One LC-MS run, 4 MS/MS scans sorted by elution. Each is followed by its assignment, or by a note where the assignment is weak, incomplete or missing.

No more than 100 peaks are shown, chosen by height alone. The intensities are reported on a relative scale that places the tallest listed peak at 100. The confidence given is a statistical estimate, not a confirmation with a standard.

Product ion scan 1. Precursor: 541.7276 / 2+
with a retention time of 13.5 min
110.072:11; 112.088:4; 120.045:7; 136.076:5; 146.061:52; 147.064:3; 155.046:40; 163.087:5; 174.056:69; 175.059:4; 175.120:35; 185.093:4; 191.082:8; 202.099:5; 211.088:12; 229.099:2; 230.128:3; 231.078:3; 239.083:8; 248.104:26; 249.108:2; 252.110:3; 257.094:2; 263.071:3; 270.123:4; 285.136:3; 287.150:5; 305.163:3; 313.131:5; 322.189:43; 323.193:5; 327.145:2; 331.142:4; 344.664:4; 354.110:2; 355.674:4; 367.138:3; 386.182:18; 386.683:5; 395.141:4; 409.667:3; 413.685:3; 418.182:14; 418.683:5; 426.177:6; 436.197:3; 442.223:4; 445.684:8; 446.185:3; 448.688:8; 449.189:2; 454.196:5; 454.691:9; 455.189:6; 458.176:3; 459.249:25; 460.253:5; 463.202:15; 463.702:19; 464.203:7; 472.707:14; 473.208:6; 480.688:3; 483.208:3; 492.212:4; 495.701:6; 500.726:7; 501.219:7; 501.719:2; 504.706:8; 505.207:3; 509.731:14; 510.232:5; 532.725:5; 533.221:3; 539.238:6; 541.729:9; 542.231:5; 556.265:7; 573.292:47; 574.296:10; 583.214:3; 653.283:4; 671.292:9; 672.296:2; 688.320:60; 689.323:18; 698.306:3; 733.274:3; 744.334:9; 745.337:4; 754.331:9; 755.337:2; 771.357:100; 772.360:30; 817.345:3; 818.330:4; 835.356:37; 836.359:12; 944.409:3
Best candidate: GW(kyn)M(ox)DNHFR
Conf.: 0.90
Molecular formula: C46H63N15O14S; Monoisotopic mass: 1081.4400 Da; Precursor mass error: +0.6 ppm; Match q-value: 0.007; Protein: Apolipoprotein C-III (Apoc3, P33622); Organism: Mus musculus; Order not fixed by the main ion series: G1-W2
Fragment matches:
175.120  y1
322.189  y2
459.249  y3
573.292  y4
287.150  y4++
688.320  y5
344.664  y5++
835.356  y6
418.182  y6++
248.104  b2
395.141  b3
305.163  y2-NH3
442.223  y3-NH3
556.265  y4-NH3
671.292  y5-NH3
771.357  y6-CH4SO
817.345  y6-H2O
818.330  y6-NH3
386.182  y6-CH4SO++
409.667  y6-NH3++
504.706  y7-NH3++
331.142  b3-CH4SO
509.731  p-CH4SO++
532.725  p-H2O++
541.729  p++
367.138  internal-DNH
110.072  imm. H
112.088  imm. R-NH3
249.108  b2 iso1
323.193  y2 iso1
386.683  y6-CH4SO++ iso1
418.683  y6++ iso1
460.253  y3 iso1
505.207  y7-NH3++ iso1
510.232  p-CH4SO++ iso1
533.221  p-H2O++ iso1
542.231  p++ iso1
574.296  y4 iso1
672.296  y5-NH3 iso1
689.323  y5 iso1
772.360  y6-CH4SO iso1
836.359  y6 iso1

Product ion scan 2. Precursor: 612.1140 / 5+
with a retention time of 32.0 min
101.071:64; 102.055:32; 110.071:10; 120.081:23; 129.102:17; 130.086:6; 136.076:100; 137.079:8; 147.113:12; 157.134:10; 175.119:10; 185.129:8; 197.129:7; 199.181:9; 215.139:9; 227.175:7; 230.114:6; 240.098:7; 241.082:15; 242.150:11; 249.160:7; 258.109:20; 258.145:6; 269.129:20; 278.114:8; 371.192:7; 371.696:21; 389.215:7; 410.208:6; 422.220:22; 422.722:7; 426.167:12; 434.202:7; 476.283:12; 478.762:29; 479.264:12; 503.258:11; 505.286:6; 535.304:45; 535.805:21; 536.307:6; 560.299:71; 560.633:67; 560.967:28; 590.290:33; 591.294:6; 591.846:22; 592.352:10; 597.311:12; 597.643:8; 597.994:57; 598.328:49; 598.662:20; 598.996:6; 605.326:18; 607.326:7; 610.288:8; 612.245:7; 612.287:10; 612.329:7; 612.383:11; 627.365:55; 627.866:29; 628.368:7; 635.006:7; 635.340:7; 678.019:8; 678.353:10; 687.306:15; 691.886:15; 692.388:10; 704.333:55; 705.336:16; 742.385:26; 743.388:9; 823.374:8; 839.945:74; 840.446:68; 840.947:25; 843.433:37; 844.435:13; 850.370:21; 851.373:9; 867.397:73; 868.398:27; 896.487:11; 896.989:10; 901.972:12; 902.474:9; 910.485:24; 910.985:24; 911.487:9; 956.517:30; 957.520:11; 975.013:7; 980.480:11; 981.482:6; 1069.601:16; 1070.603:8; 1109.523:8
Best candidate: YEALLLTH(ox)ETSIRYLQEIYNSNNQK
Conf.: 0.30
Fragment matches:
147.113  y1
389.215  y3
503.258  y4
590.290  y5
704.333  y6
867.397  y7
434.202  y7++
980.480  y8
1109.523  y9
910.485  b15++
607.326  b15+++
129.102  y1-H2O
130.086  y1-NH3
258.145  y2-NH3
687.306  y6-NH3
850.370  y7-NH3
610.288  y10-H2O++
901.972  b15-NH3++
371.192  internal-LQE
101.071  imm. Q
102.055  imm. E
110.071  imm. H
136.076  imm. Y
137.079  imm. Y iso1
591.294  y5 iso1
705.336  y6 iso1
851.373  y7-NH3 iso1
868.398  y7 iso1
902.474  b15-NH3++ iso1
910.985  b15++ iso1
911.487  b15++ iso2
981.482  y8 iso1

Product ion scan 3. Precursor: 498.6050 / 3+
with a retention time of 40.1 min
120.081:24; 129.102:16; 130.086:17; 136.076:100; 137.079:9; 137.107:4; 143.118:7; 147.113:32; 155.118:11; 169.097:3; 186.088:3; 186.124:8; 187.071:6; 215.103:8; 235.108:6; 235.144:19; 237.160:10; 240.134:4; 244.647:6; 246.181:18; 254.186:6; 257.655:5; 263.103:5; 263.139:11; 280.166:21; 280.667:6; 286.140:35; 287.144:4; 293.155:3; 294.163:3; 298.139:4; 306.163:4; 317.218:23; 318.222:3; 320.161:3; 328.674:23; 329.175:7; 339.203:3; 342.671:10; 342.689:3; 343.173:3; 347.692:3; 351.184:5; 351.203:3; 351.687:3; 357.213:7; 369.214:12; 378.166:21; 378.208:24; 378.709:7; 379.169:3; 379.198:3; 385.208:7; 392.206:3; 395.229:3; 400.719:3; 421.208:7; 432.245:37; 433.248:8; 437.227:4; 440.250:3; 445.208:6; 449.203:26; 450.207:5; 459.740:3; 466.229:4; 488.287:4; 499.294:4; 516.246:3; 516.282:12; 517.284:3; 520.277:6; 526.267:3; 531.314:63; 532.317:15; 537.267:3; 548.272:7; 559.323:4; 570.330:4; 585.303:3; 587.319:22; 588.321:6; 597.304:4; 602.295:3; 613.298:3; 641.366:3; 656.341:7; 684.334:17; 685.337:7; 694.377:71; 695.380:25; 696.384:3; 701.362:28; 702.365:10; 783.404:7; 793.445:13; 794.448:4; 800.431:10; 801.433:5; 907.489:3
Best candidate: (+26)-VKDFANVYVDAVK
Conf.: 0.80
Fragment matches:
147.113  y1
246.181  y2
317.218  y3
432.245  y4
531.314  y5
694.377  y6
347.692  y6++
793.445  y7
907.489  y8
254.186  b2
369.214  b3
516.282  b4
587.319  b5
294.163  b5++
701.362  b6
351.184  b6++
800.431  b7
400.719  b7++
129.102  y1-H2O
130.086  y1-NH3
237.160  b2-NH3
351.203  b3-H2O
684.334  b6-NH3
342.671  b6-NH3++
783.404  b7-NH3
392.206  b7-NH3++
488.287  a4
559.323  a5
186.088  internal-AN
187.071  internal-DA
215.103  internal-VD
235.108  internal-DF-CO
235.144  internal-VY-CO
263.103  internal-DF
263.139  internal-VY
286.140  internal-VDA
378.166  internal-YVD
385.208  internal-VDAV
449.203  internal-YVDA
120.081  imm. F
136.076  imm. Y
137.079  imm. Y iso1
287.144  internal-VDA iso1
318.222  y3 iso1
343.173  b6-NH3++ iso1
351.687  b6++ iso1
379.169  internal-YVD iso1
433.248  y4 iso1
450.207  internal-YVDA iso1
517.284  b4 iso1
532.317  y5 iso1
588.321  b5 iso1
685.337  b6-NH3 iso1
695.380  y6 iso1
696.384  y6 iso2
702.365  b6 iso1
794.448  y7 iso1
801.433  b7 iso1

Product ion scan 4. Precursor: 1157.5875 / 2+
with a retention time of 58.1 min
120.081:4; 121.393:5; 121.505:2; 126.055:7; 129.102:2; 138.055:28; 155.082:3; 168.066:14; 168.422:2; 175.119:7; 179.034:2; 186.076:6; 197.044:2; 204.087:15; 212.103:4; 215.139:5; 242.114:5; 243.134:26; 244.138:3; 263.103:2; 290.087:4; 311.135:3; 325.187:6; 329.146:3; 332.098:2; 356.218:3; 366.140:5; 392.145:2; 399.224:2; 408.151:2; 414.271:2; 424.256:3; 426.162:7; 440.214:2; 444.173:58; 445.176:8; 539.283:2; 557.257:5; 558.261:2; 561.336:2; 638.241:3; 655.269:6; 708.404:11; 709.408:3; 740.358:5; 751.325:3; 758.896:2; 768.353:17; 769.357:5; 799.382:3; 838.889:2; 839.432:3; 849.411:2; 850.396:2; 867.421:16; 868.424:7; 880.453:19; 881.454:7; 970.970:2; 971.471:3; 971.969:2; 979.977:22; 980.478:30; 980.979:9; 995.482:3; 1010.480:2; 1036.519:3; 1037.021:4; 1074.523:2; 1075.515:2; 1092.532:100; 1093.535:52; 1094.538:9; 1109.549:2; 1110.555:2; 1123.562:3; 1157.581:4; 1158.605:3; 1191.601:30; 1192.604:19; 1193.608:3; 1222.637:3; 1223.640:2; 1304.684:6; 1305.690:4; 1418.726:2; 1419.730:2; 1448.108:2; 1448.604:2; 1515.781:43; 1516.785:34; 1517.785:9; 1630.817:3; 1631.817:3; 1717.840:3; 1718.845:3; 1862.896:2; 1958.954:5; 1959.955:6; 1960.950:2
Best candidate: LEIPGSSDPNIVPDGDFSSLVR
Conf.: 0.99
Molecular formula: C101H160N26O36; Monoisotopic mass: 2313.1489 Da; Precursor mass error: +5.0 ppm; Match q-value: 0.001; Protein: Complement C4-B (C4b, P01029); Organism: Mus musculus; Order not fixed by the main ion series: L1-E2, P4-S6, G15-D16, S18-V21
Fragment matches:
175.119  y1
561.336  y5
708.404  y6
880.453  y8
995.482  y9
1092.532  y10
1191.601  y11
1304.684  y12
1418.726  y13
1515.781  y14
1630.817  y15
1717.840  y16
1958.954  y19
979.977  y19++
1036.519  y20++
243.134  b2
356.218  b3
799.382  b8
1010.480  b10
1123.562  b11
1222.637  b12
1074.523  y10-H2O
970.970  y19-H2O++
215.139  a2
1157.581  p++
155.082  internal-PG
212.103  internal-PN
242.114  internal-PGS
263.103  internal-DF
325.187  internal-PNI
329.146  internal-PGSS
424.256  internal-PNIV
440.214  internal-DPNI
444.173  internal-PGSSD
120.081  imm. F
244.138  b2 iso1
445.176  internal-PGSSD iso1
709.408  y6 iso1
881.454  y8 iso1
971.471  y19-H2O++ iso1
971.969  y19-H2O++ iso2
980.478  y19++ iso1
980.979  y19++ iso2
1037.021  y20++ iso1
1093.535  y10 iso1
1094.538  y10 iso2
1192.604  y11 iso1
1193.608  y11 iso2
1223.640  b12 iso1
1305.690  y12 iso1
1419.730  y13 iso1
1516.785  y14 iso1
1517.785  y14 iso2
1631.817  y15 iso1
1718.845  y16 iso1
1959.955  y19 iso1
1960.950  y19 iso2

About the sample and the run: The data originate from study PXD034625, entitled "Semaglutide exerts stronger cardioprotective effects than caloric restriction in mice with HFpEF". Organism: Mus musculus. Sample details: material: blood plasma. Protease used: trypsin. The technique used to fragment the peptides was HCD.